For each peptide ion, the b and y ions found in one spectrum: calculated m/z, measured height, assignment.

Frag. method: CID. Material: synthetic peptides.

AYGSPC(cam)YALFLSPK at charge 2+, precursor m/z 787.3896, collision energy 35
[
  235.108=3 b2
  244.166=3 y2
  292.129=2 b3
  331.198=16 y3
  379.161=15 b4
  444.282=5 y4
  476.214=1 b5
  549.786=1 y9^2+
  591.350=15 y5
  598.313=59 y10^2+
  636.245=2 b6
  641.829=10 y11^2+
  670.339=7 y12^2+
  704.434=8 y6
  751.871=5 y13^2+
  775.471=8 y7
  799.308=1 b7
  870.345=3 b8
  938.535=6 y8
  983.429=6 b9
  1098.565=4 y9
  1130.498=3 b10
  1195.618=100 y10
  1243.582=13 b11
  1282.650=5 y11
  1330.614=5 b12
  1339.672=20 y12
  1427.666=1 b13
]

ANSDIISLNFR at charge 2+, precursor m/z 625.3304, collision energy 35
[
  175.119=1 y1
  186.087=2 b2
  273.119=2 b3
  322.187=10 y2
  375.219=1 y6^2+
  388.146=8 b4
  431.761=1 y7^2+
  436.230=33 y3
  489.274=1 y8^2+
  501.230=39 b5
  532.790=4 y9^2+
  549.314=20 y4
  589.812=2 y10^2+
  614.314=29 b6
  636.346=96 y5
  701.346=7 b7
  749.430=100 y6
  814.430=10 b8
  862.515=14 y7
  928.473=4 b9
  977.541=8 y8
  1064.573=16 y9
  1075.542=3 b10
  1178.616=1 y10
]

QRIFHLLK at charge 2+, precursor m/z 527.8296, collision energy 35
[
  255.674=1 y4^2+
  260.197=16 y2
  273.163=1 b4^2+
  285.167=5 b2
  329.208=1 y5^2+
  341.693=37 b5^2+
  373.281=11 y3
  398.235=100 b6^2+
  398.251=100 b3
  454.777=52 b7^2+
  463.800=25 y7^2+
  510.340=53 y4
  545.319=9 b4
  657.408=3 y5
  682.378=30 b5
  770.492=5 y6
  795.462=44 b6
  908.547=45 b7
  926.593=8 y7
]

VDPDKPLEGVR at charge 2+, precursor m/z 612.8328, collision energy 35
[
  175.119=1 y1
  215.103=1 b2
  274.187=1 y2
  278.142=1 b5^2+
  287.171=1 y5^2+
  312.155=1 b3
  326.669=1 b6^2+
  331.209=3 y3
  335.698=1 y6^2+
  383.211=1 b7^2+
  399.745=9 y7^2+
  427.182=1 b4
  457.259=1 y8^2+
  460.251=1 y4
  476.243=1 b9^2+
  505.785=100 y9^2+
  525.777=1 b10^2+
  555.277=1 b5
  563.299=6 y10^2+
  573.336=1 y5
  652.330=1 b6
  670.388=26 y6
  765.414=1 b7
  798.483=5 y7
  894.457=1 b8
  913.510=1 y8
  951.478=1 b9
  1010.563=3 y9
  1050.547=1 b10
  1125.590=1 y10
]